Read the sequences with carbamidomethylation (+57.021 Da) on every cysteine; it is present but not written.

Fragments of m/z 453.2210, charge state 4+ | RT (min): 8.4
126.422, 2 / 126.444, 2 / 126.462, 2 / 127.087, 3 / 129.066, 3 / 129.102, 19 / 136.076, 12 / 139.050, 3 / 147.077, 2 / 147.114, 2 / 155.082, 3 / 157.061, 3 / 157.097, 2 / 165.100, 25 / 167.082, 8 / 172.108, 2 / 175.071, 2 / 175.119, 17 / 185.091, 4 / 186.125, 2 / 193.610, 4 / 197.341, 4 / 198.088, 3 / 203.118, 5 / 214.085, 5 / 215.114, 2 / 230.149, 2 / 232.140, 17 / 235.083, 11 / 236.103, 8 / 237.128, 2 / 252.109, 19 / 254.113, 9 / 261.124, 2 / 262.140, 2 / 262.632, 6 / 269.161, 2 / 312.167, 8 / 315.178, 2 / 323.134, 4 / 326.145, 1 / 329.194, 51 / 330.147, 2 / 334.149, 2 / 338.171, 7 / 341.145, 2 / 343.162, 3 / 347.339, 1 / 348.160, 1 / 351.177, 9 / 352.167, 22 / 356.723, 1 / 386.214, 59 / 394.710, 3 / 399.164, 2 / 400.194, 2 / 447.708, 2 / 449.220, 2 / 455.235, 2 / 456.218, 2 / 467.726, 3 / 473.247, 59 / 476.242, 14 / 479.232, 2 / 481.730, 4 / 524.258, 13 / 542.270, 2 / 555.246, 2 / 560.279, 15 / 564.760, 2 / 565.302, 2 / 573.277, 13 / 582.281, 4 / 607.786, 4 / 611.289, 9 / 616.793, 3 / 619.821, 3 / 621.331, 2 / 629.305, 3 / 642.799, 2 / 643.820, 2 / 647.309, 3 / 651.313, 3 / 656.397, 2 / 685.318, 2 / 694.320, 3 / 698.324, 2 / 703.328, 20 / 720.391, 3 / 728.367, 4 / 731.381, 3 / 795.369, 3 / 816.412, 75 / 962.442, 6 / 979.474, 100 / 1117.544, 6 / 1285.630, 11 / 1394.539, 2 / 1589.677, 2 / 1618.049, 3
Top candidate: NHVQSHLYPSSSSGPGR, 99%
Modified residues: none | Formula: C76H116N26O26 | Calculated monoisotopic mass: 1808.8554 Da | Intensity explained: 74% | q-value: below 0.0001 | From protein: FAD-binding domain-containing protein (SMACR_07304, A0A8S8ZJW4) | Location: 202-218 | Neutral mass: 1808.855 Da
Assignments:
| m/z | ion |
|---|---|
| 979.474 | b(8) |
| 816.412 | b(7) |
| 386.214 | y(4) |
| 473.247 | y(5) |
| 329.194 | y(3) |
| 165.100 | y(3)²⁺ |
| 352.167 | b(6)²⁺ |
| 703.328 | b(6) |
| 252.109 | b(2) |
| 175.119 | y(1) |
| 232.140 | y(2) |
| 560.279 | y(6) |
| 573.277 | b(10)-H2O²⁺ |
| 136.076 | Imm-Y |
| 235.083 | b(2)-NH3 |
| 351.177 | b(3) |
| 312.167 | y(3)-NH3 |
| 167.082 | internal PS-H2O |
| 962.442 | b(8)-NH3 |
| 193.610 | y(4)²⁺ |
| 185.091 | internal PS |
| 582.281 | b(10)²⁺ |
| 481.730 | b(8)-NH3²⁺ |
| 155.082 | internal GP |
| 157.061 | internal SS-H2O |
| 616.793 | b(11)-H2O²⁺ |
| 127.087 | internal GP-CO |
| 647.309 | y(7) |
| 629.305 | y(7)-H2O |
| 343.162 | b(6)-H2O²⁺ |
| 147.077 | internal SS-CO |
| 455.235 | y(5)-H2O |
| 400.194 | b(7)-NH3²⁺ |
| 334.149 | b(3)-NH3 |
| 175.071 | internal SS |
| 456.218 | y(5)-NH3 |
| 685.318 | b(6)-H2O |
| 479.232 | b(4) |
| 215.114 | y(2)-NH3 |
| 157.097 | internal PS-CO |
| 542.270 | y(6)-H2O |
| 261.124 | internal YP |
| 237.128 | y(5)²⁺ |

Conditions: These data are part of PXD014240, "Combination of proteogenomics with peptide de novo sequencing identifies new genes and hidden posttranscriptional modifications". Sampled organism(s): Sordaria macrospora. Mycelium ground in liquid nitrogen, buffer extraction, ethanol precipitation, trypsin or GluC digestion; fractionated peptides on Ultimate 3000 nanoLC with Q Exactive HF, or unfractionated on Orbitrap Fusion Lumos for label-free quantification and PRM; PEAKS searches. Sample details: strain: R19027 (wild type); genotype: wild type; genome: PRJNA391581; material: mycelium; time: 7 days; medium: BMM liquid medium; method: trypsin digestion, pH 8. For digestion, trypsin was used.